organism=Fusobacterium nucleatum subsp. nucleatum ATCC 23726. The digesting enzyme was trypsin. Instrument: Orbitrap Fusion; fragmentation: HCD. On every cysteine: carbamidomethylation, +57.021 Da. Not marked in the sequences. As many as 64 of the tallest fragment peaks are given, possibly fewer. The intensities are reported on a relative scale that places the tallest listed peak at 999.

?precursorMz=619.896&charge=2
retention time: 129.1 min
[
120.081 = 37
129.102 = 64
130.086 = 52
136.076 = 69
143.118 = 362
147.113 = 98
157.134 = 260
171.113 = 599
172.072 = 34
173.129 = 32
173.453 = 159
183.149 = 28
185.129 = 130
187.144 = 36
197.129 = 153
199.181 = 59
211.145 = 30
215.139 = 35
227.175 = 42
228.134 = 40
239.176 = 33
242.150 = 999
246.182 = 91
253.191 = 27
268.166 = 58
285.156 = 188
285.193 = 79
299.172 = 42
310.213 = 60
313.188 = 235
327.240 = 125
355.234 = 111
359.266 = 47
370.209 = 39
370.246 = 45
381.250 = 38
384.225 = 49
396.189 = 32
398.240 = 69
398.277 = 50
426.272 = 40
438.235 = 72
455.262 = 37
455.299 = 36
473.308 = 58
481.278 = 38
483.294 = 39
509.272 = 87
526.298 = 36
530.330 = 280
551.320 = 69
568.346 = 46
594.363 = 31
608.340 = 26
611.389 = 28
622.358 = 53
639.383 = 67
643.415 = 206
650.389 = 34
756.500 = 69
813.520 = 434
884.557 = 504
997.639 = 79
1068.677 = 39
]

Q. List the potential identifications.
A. GLAIAGLIGNLVK - confident

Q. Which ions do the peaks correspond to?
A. 129.102 -> y1-H2O; 130.086 -> y1-NH3; 143.118 -> a2; 147.113 -> y1; 157.134 -> int. LA-CO; 171.113 -> b2; 172.072 -> int. GN; 185.129 -> int. LA; 199.181 -> int. LI-CO; 227.175 -> int. LI; 228.134 -> int. NL; 242.150 -> b3; 246.182 -> y2; 285.156 -> int. IGN; 313.188 -> int. AIAG; 327.240 -> a4; 355.234 -> b4; 359.266 -> y3; 384.225 -> int. GNLV; 398.240 -> int. LIGN; 398.277 -> a5; 426.272 -> b5; 455.299 -> y4-H2O; 473.308 -> y4; 483.294 -> b6; 530.330 -> y5; 643.415 -> y6; 756.500 -> y7; 813.520 -> y8; 884.557 -> y9; 997.639 -> y10; 1068.677 -> y11